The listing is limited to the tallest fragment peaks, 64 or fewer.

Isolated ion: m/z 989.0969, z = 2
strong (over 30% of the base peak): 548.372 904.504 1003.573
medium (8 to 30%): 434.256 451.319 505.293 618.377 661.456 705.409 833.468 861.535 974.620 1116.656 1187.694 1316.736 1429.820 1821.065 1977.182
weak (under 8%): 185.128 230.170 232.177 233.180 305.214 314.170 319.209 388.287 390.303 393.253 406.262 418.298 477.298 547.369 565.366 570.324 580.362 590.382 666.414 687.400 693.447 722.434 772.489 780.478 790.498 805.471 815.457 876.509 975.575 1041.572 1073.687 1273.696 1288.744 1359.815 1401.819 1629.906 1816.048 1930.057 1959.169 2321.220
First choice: (+304.21)-EALSQAVLAEIPK(+304.21)
Confidence in the match: confident, 99%
Also possible: none
Modifications: a TMTpro tag on the N-terminus and a TMTpro tag on K13 | Chemical formula: C77[13C]14H155N17[15N]4O26 | Error: -0.5 ppm | Matched intensity: 86% | Backbone bonds with an ion: 12 of 12 | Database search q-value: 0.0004 | Protein: Copine-3 (LOC103058767, A0A9F2Q4K8) | Residues: 1376-1388 | Protein's organism: Python bivittatus
Fragment ions: internal AL 185.128, tag ion 305.214, internal LAE 314.170, a_1 406.262, b_1 434.256, y_1 451.319, a_2 477.298, b_2 505.293, y_2 548.372, a_3 590.382, b_3 618.377, y_3 661.456, b_4-H2O 687.400, b_4 705.409, y_4-H2O 772.489, y_4 790.498, a_5 805.471, b_5-H2O 815.457, b_5 833.468, y_5 861.535, a_6 876.509, b_6 904.504, y_6 974.620, a_7 975.575, b_7 1003.573, y_7 1073.687, b_8 1116.656, b_9 1187.694, a_10 1288.744, b_10 1316.736, y_10 1359.815, a_11 1401.819, b_11 1429.820, prec 1977.182

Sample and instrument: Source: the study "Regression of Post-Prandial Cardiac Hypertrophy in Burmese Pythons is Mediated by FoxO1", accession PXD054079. Species of origin: Python bivittatus. Recorded for this sample: material: heart ventricle tissue; mixed: pooled feeding timepoints (TMT multiplex). The protease used was trypsin. Instrument: Q Exactive HF-X. The peak lists were processed by MaxQuant, which moves fragments of known charge to their 1+ m/z.